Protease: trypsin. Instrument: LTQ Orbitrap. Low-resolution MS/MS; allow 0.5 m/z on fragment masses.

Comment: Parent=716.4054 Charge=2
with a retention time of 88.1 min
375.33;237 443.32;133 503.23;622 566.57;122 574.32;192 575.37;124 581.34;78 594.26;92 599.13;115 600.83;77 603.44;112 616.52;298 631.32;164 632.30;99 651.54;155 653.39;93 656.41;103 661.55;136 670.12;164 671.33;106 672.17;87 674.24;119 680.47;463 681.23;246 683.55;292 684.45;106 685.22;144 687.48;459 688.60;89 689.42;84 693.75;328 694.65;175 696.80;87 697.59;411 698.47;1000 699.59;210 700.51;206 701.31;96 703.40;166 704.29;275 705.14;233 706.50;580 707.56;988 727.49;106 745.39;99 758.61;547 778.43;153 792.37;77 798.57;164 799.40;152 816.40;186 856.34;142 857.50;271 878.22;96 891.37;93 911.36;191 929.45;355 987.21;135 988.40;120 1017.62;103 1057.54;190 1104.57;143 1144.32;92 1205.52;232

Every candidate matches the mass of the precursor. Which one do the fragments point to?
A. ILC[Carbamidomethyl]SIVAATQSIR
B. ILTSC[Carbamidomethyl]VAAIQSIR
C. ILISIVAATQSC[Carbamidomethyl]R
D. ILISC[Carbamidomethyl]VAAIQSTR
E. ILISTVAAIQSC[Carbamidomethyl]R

ILTSC[Carbamidomethyl]VAAIQSIR (B).

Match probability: 0.99
Labelled peaks:
* 375.33 = y3
* 503.23 = y4
* 616.52 = y5
* 687.48 = y6
* 758.61 = y7
* 857.50 = y8
* 1017.62 = y9
* 1104.57 = y10
* 1205.52 = y11
* 603.44 = y11++
* 674.24 = b6
* 745.39 = b7
* 816.40 = b8
* 929.45 = b9
* 1057.54 = b10
* 656.41 = b6-H2O
* 707.56 = precursor-H2O++
* 688.60 = y6 isotope